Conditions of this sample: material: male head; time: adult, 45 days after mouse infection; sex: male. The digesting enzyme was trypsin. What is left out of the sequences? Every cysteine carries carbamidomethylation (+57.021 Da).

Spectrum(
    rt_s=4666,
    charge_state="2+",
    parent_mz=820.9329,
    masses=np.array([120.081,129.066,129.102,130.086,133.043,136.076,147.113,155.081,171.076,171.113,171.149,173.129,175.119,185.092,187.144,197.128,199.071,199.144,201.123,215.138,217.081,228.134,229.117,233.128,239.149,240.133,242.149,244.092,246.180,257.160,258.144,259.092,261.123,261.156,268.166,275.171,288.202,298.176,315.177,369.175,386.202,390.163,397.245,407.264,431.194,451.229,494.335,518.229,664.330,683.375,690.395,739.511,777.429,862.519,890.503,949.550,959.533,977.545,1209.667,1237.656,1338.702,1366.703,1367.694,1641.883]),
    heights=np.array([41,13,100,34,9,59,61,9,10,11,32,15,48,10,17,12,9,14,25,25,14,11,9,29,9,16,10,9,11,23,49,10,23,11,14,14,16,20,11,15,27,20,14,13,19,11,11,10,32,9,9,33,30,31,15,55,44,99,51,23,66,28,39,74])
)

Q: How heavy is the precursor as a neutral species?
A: From (m/z − 1.00728) × 2 we get 1639.851 Da.

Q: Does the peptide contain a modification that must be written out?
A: None.

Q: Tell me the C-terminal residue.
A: Lysine (K)

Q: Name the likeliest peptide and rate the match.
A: RGVITYSLSPYEQK
Assignment confidence: 0.99

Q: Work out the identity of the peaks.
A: {"y1-H2O": 129.102, "b9": 977.545, "a12": 1338.702, "y1": 147.113, "imm(Y)": 136.076, "a9": 949.550, "a11": 1209.667, "y2-NH3": 258.144, "b9-H2O": 959.533, "y1-NH3": 130.086, "y5": 664.330, "a8": 862.519, "b7": 777.429, "b12": 1366.703, "y3-H2O": 386.202, "y2-H2O": 257.160, "b11": 1237.656, "LSP internal": 298.176, "b8": 890.503, "y2": 275.171, "b6": 690.395}

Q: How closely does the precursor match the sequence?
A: The error is -3.5 ppm relative to the theoretical m/z of 820.9358.